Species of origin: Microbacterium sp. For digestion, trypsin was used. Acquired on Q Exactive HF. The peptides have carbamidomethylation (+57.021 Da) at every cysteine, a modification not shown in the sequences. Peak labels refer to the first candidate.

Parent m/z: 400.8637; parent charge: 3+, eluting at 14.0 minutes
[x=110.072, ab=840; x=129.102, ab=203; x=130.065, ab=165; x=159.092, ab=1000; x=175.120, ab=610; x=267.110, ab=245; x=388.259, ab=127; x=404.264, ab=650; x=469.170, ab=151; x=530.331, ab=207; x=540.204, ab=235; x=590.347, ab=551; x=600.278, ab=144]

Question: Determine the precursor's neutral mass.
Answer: Using (m/z − 1.00728) × 3, the mass is 1199.569 Da.

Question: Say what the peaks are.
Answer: 175.120 y1, 404.264 y3, 590.347 y4, 267.110 b2, 469.170 b4, 540.204 b5, 110.072 immonium H, 159.092 immonium W

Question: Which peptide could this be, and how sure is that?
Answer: HESDAAWTKR
Confidence: near certain, 99%

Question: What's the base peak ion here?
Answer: It is immonium W at m/z 159.092: the immonium ion of tryptophan.

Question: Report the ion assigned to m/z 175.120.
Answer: The ion observed at m/z 175.120 is y1. It represents the last residue (R), charge 1+.

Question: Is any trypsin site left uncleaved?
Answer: 1, located after K9.

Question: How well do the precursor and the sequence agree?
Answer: From the calculated m/z, 400.8634, an error of +0.8 ppm follows.